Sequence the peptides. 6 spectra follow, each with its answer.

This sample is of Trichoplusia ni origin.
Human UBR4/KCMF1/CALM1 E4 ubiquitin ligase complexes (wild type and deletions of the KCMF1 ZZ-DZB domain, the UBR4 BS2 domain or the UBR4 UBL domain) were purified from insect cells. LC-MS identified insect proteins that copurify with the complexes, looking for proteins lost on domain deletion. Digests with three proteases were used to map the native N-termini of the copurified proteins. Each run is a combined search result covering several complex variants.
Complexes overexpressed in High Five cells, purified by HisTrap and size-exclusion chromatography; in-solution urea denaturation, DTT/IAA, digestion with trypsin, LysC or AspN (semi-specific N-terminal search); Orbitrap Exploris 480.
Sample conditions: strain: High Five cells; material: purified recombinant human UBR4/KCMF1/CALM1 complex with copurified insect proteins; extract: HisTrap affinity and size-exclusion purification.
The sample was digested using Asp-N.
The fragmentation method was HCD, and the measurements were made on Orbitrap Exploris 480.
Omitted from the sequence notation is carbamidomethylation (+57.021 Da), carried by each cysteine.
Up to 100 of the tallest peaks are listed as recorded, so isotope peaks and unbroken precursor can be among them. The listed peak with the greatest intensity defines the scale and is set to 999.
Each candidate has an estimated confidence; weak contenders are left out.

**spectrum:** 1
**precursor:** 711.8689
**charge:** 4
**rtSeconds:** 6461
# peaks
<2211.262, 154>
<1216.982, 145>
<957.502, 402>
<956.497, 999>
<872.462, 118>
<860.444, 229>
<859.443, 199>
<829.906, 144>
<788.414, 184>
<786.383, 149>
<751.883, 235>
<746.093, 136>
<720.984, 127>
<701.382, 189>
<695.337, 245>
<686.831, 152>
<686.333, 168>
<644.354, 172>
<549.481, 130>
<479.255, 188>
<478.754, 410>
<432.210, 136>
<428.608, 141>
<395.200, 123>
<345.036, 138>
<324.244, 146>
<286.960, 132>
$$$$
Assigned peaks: 644.35 y5 | 701.38 y6 | 788.41 y7 | 859.44 y8 | 956.50 y9 | 478.75 y9^2 | 695.34 b13^2 | 751.88 b14^2 | 686.33 b13-H2O^2 | 786.38 b15-H2O^2 | 829.91 b16-H2O^2 | 479.26 y9^2 iso1 | 686.83 b13-H2O^2 iso1 | 957.50 y9 iso1
Best candidate: DTLHKSGYSIESALSSLVPASGPVLCR (90%)
Calculated mass: 2843.4487 Da
Protein's organism: Trichoplusia ni
Observed mass: 2843.446 Da

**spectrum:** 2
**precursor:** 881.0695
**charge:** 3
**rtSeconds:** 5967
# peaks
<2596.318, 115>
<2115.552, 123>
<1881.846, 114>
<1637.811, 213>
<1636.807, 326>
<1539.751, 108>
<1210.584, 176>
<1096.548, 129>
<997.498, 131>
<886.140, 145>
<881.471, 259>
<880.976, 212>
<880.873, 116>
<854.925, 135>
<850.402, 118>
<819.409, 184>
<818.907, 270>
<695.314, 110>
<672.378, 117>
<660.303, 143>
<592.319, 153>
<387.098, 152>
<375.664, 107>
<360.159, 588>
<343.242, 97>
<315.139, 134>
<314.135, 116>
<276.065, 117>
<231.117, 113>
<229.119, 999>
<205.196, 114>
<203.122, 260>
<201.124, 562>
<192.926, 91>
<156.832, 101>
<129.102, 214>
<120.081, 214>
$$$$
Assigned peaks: 592.32 y5 | 850.40 y7 | 1096.55 y9 | 1210.58 y10 | 1539.75 y13 | 1636.81 y14 | 818.91 y14^2 | 229.12 b2 | 360.16 b3 | 201.12 a2 | 203.12 MV-CO internal | 231.12 MV internal | 276.07 CD internal | 314.14 PSE internal | 120.08 Imm-F | 819.41 y14^2 iso1 | 1637.81 y14 iso1
Best candidate: DIMVAECDAPSELNFVEEHHSVL (90%)
Calculated mass: 2640.1836 Da
Protein's organism: Trichoplusia ni
Observed mass: 2640.187 Da

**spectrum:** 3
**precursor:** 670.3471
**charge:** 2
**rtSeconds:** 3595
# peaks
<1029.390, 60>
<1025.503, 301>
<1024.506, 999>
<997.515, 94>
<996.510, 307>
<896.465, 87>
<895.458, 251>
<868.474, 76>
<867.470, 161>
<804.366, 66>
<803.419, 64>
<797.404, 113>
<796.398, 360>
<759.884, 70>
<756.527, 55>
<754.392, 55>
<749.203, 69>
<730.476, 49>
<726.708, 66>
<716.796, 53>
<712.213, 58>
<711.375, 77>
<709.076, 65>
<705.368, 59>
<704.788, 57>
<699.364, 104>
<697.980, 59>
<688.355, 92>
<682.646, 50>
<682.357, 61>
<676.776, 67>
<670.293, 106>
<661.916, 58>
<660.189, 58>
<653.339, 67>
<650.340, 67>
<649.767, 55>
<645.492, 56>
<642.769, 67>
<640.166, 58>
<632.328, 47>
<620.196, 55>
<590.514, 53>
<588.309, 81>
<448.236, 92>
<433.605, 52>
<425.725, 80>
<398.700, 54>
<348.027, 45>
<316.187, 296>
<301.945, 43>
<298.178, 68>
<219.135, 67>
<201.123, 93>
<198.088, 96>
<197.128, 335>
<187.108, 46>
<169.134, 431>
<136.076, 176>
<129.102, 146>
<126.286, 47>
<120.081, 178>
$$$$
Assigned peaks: 219.14 y2 | 316.19 y3 | 682.36 b6 | 796.40 b7 | 398.70 b7^2 | 895.46 b8 | 448.24 b8^2 | 1024.51 b9 | 201.12 y2-H2O | 298.18 y3-H2O | 187.11 a2 | 867.47 a8 | 996.51 a9 | 797.40 b7 iso1 | 868.47 a8 iso1 | 896.47 b8 iso1 | 997.52 a9 iso1 | 1025.50 b9 iso1
Best candidate: DVRPDVNVEPVT (90%)
Calculated mass: 1338.6779 Da
Protein's organism: Trichoplusia ni
Observed mass: 1338.680 Da

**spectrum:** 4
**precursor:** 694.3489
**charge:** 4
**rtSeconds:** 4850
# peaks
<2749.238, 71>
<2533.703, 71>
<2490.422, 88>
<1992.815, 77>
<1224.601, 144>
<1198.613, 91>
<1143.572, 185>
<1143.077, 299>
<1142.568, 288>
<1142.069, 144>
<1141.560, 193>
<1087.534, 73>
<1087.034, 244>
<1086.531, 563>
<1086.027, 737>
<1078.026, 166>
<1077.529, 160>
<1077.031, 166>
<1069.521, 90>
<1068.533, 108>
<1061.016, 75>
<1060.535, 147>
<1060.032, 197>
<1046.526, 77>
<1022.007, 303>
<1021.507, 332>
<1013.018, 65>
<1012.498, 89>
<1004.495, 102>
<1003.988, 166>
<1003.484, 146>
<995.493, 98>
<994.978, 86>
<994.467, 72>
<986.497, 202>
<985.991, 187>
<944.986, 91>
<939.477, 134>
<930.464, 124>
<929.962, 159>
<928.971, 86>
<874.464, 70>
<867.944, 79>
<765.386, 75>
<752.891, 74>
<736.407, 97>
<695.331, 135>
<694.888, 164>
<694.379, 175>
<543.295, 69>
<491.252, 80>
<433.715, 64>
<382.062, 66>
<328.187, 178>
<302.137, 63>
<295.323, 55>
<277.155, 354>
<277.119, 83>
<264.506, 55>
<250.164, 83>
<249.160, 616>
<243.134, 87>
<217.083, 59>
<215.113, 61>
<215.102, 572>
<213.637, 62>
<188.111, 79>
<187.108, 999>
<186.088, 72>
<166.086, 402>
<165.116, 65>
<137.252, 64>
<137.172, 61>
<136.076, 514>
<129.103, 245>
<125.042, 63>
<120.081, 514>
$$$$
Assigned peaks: 166.09 y1 | 928.97 y17^2 | 985.99 y18^2 | 1021.51 y19^2 | 1086.03 y20^2 | 1142.57 y21^2 | 215.10 b2 | 328.19 b3 | 491.25 b4 | 277.12 y2-H2O | 1012.50 y19-H2O^2 | 1077.03 y20-H2O^2 | 187.11 a2 | 186.09 AN internal | 217.08 DT internal | 243.13 IE internal | 249.16 IY-CO internal | 277.16 IY internal | 302.14 ATE internal | 120.08 Imm-F | 136.08 Imm-Y | 188.11 a2 iso1 | 250.16 IY-CO internal iso1 | 986.50 y18^2 iso1 | 1022.01 y19^2 iso1 | 1077.53 y20-H2O^2 iso1 | 1078.03 y20-H2O^2 iso2 | 1086.53 y20^2 iso1 | 1087.03 y20^2 iso2 | 1087.53 y20^2 iso3 | 1143.08 y21^2 iso1 | 1143.57 y21^2 iso2
Best candidate: DVIYIEANSGAVKRQGRSDTFATEF (90%)
Calculated mass: 2773.3671 Da
Protein's organism: Trichoplusia ni
Observed mass: 2773.366 Da

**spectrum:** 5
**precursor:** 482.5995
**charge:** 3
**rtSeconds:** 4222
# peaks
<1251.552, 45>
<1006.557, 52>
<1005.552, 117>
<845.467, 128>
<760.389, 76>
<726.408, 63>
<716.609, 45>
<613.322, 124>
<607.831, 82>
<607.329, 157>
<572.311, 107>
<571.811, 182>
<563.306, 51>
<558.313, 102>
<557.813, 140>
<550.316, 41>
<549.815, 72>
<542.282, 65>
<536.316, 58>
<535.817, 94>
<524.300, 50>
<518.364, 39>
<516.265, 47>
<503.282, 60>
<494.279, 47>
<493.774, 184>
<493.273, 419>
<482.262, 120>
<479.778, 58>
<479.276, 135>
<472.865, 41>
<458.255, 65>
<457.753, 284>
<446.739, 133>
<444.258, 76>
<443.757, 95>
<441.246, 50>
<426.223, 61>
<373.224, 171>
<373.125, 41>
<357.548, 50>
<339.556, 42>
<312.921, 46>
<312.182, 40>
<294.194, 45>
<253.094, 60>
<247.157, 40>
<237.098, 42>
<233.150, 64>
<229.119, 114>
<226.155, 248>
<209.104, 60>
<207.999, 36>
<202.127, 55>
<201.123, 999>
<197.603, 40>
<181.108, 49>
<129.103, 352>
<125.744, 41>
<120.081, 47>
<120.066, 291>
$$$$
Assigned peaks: 120.07 y1 | 233.15 y2 | 441.25 y4 | 845.47 y8 | 444.26 y12^3 | 229.12 b2 | 446.74 b8^2 | 1005.55 b9 | 503.28 b9^2 | 571.81 b10^2 | 607.33 b11^2 | 201.12 a2 | 181.11 HA-CO internal | 209.10 HA internal | 226.16 PK internal | 373.22 PKF internal | 542.28 PGHIH internal | 613.32 PGHIHA internal | 120.08 Imm-F | 202.13 a2 iso1 | 572.31 b10^2 iso1 | 607.83 b11^2 iso1 | 1006.56 b9 iso1
Best candidate: DLPKFPGHIHAIT (99%)
Calculated mass: 1444.7827 Da
Protein's organism: Trichoplusia ni
Observed mass: 1444.777 Da

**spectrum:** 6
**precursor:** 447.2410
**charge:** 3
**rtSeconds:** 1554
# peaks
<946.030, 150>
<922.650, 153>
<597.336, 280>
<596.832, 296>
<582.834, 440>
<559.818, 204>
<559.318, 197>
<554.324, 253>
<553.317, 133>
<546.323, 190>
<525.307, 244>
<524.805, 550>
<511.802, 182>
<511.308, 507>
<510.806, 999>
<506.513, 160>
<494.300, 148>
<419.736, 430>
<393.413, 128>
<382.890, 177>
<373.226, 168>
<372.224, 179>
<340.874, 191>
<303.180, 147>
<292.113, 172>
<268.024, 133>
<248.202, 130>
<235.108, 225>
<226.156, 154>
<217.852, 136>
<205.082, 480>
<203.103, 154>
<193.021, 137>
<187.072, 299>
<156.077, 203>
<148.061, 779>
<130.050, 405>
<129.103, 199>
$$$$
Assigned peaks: 148.06 y1 | 205.08 y2 | 292.11 y3 | 419.74 b8^2 | 524.81 b10^2 | 596.83 b12^2 | 130.05 y1-H2O | 187.07 y2-H2O | 559.32 b11-H2O^2 | 226.16 PK internal | 525.31 b10^2 iso1 | 559.82 b11-H2O^2 iso1 | 597.34 b12^2 iso1
Best candidate: DRRPKGAGPLSGE (90%)
Calculated mass: 1338.7004 Da
Protein's organism: Trichoplusia ni
Observed mass: 1338.701 Da